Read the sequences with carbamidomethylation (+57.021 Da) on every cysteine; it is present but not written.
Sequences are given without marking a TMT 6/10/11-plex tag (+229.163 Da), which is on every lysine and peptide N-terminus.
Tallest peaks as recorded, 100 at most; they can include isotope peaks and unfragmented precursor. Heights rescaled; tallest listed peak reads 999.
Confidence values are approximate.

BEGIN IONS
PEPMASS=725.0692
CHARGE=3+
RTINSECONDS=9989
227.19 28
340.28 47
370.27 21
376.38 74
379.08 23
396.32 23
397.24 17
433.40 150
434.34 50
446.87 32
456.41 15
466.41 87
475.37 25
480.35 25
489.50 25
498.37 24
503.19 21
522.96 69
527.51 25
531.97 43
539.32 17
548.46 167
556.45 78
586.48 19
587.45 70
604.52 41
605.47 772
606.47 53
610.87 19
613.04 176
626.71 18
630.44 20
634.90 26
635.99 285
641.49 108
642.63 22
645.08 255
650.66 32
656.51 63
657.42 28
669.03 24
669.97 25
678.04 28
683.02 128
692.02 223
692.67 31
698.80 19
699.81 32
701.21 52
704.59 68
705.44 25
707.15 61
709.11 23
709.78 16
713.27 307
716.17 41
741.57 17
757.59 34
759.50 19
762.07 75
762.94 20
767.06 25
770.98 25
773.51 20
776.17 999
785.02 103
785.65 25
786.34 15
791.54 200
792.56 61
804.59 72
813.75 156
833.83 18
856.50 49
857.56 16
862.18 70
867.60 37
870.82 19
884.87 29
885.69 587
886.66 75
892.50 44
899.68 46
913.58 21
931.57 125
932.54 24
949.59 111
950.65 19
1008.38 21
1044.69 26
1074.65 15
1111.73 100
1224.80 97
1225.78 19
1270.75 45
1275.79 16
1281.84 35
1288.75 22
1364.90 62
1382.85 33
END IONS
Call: ILAETQPELGTWGDGK [0.99]
Modified residues: only the fixed ones
Precursor error: +1.2 ppm
Source protein: Syntaxin-18 (STX18, Q9P2W9)
Protein's organism: Homo sapiens
Ion assignments:
y1 376.38
y2 433.40
y3 548.46
y4 605.47
y5 791.54
y5^2+ 396.32
y6 892.50
y6^2+ 446.87
y7 949.59
y7^2+ 475.37
y8^2+ 531.97
y10 1288.75
y10^2+ 645.08
y11^2+ 709.11
b2 456.41
b3 527.51
b4 656.51
b5 757.59
b6 885.69
b8 1111.73
b8^2+ 556.45
b9 1224.80
b9^2+ 613.04
b10 1281.84
b10^2+ 641.49
b11 1382.85
b11^2+ 692.02
b12^2+ 785.02
b13^2+ 813.75
b15^2+ 899.68
y7-18 931.57
y8-18 1044.69
y10-18 1270.75
y10-18^2+ 635.99
b6-18 867.60
b11-18 1364.90
b11-18^2+ 683.02
b12-18^2+ 776.17
y2 M+1 434.34
y4 M+1 606.47
b4 M+1 657.42
y5 M+1 792.56
b6 M+1 886.66
y7 M+1 950.65
b9 M+1 1225.78

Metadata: Origin (species): Homo sapiens. The sample: run type: fraction series; strain: Jurkat; material: cells; health: T-cell acute lymphoblastic leukemia cell line; time: 4 hours; tmt channels: vehicle (DMSO) x3, ALV1 1 µM, ALV2 1 µM; fraction: 20. enzyme=trypsin. Acquisition: CID on Orbitrap Fusion Lumos. Fragment masses are of low resolution, good to about 0.5 m/z.